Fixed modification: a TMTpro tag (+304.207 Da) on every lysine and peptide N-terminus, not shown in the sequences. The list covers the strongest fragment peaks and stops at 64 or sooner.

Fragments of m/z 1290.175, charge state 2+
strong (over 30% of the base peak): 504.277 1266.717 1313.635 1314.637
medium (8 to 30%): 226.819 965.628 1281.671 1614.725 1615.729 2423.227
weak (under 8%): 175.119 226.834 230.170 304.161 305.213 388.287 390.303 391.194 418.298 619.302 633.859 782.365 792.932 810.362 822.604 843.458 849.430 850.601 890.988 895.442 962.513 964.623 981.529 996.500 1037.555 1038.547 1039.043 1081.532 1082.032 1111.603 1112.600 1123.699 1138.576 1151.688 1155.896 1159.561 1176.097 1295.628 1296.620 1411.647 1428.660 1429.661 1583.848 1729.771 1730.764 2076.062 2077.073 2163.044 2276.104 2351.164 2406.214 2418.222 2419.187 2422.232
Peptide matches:
#1 LKDGEDPGYTLYDLSER (high)
Modified residues: only the fixed ones; Explained intensity: 85%; Bond coverage: 14 of 16; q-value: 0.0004; Measured neutral mass: 2578.335 Da
Fragment assignments: y1 = 175.12 | y2 = 304.16 | whole tag = 305.21 | a1 = 390.30 | y3 = 391.19 | b1 = 418.30 | y4 = 504.28 | y5 = 619.30 | y6 = 782.37 | a2 = 822.60 | b2 = 850.60 | b11-NH3^2 = 890.99 | y7 = 895.44 | b3 = 965.63 | y8 = 996.50 | b13^2 = 1038.55 | b13^2 isotope = 1039.04 | y16^2 = 1081.53 | y16^2 isotope = 1082.03 | a5 = 1123.70 | b5 = 1151.69 | y9 = 1159.56 | b6 = 1266.72 | parent-NH3^2 = 1281.67 | y11-H2O = 1295.63 | y11-NH3 = 1296.62 | y11 = 1313.64 | y11 isotope = 1314.64 | y12-NH3 = 1411.65 | y12 = 1428.66 | b9 = 1583.85 | y14 = 1614.73 | y14 isotope = 1615.73 | b13 = 2076.06 | b13 isotope = 2077.07

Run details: For digestion, trypsin was used. Mass spectrometer: Orbitrap Fusion Lumos.